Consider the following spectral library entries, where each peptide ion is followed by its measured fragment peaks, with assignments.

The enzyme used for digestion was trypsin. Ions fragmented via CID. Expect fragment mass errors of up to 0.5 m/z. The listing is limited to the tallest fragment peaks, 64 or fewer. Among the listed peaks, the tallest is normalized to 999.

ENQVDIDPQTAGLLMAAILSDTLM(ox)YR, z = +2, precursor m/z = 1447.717
485.35 124 y(3)+
568.27 110 b(5)-H2O+
635.43 197
681.51 153
699.36 184 y(5)+ or b(6)+
814.40 215 b(7)+ or y(6)+
837.51 98
901.40 402 y(7)+
902.64 143
922.51 110
950.41 206
1014.50 577 y(8)+
1015.48 175 y(8)+ M+1
1063.58 213
1064.58 104
1123.65 134 b(10)-NH3+
1127.61 557 y(9)+
1128.59 364 y(9)+ M+1
1198.55 617 y(10)+
1199.66 246 y(10)+ M+1
1205.70 113
1211.62 323 b(11)+
1269.74 840 y(11)+
1270.83 196 y(11)+ M+1
1317.94 96
1337.69 123
1363.59 147 b(13)-H2O+
1364.76 109 b(13)-H2O+ M+1
1381.81 133 b(13)+
1393.27 112
1400.78 999 y(12)+
1401.73 565 y(12)+ M+1
1416.44 119
1429.96 147
1430.81 128
1494.80 129 b(14)+
1495.75 106 b(14)+ M+1
1513.82 368 y(13)+
1514.90 266 y(13)+ M+1
1515.89 111
1590.73 103
1609.83 97 y(14)-NH3+
1621.01 237
1625.88 244 b(15)+
1626.91 148 y(14)+
1667.91 107
1679.86 212 b(16)-NH3+
1683.86 695 y(15)+
1684.83 418 y(15)+ M+1
1685.80 230
1697.00 232 b(16)+
1697.94 128 b(16)+ M+1
1749.85 118 b(17)-H2O+
1755.04 334 y(16)+
1756.13 266 y(16)+ M+1
1767.82 134 b(17)+
1856.03 288 y(17)+
1856.85 315 y(17)+ M+1
1863.90 144 b(18)-NH3+
1881.01 194 b(18)+
1882.00 215 b(18)+ M+1
1976.03 107 b(19)-H2O+
1994.12 104 b(19)+
1994.97 129 b(19)+ M+1
Confidence: 0.99

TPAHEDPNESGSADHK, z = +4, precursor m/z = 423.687
147.11 46 y(1)+
201.96 59
275.66 58
277.11 32
279.28 45
284.25 54 y(2)+
307.78 69
322.47 276
323.35 52
326.07 270 b(6)++
326.87 40
336.12 31
338.96 53
341.62 47
342.28 97
345.05 68
348.06 224 y(10)+++
351.23 222 y(7)++
354.29 93
365.98 45
373.23 34
379.33 48
387.21 34
389.23 39
392.17 33
394.39 57
398.72 471
403.72 32
405.20 219
406.22 203
407.18 206 b(4)+
408.40 85
409.31 45
410.43 65
411.90 47
412.97 48
414.28 267
414.95 602
415.63 86 y(8)++
417.47 60
431.75 39
470.26 51 y(4)+
475.00 58
487.45 75
492.95 59
496.42 219 b(9)++
498.84 207 y(14)+++
503.32 30
512.50 155
519.13 32
521.44 429 y(10)++
522.55 42
525.13 196
531.11 999 y(15)+++
550.30 58
557.31 48 y(5)+
568.51 35
578.58 42
614.32 99 y(6)+
615.34 32 y(6)+ M+1
643.40 88 y(12)++
644.33 189
645.43 71
651.26 87 b(6)+
Confidence: 0.99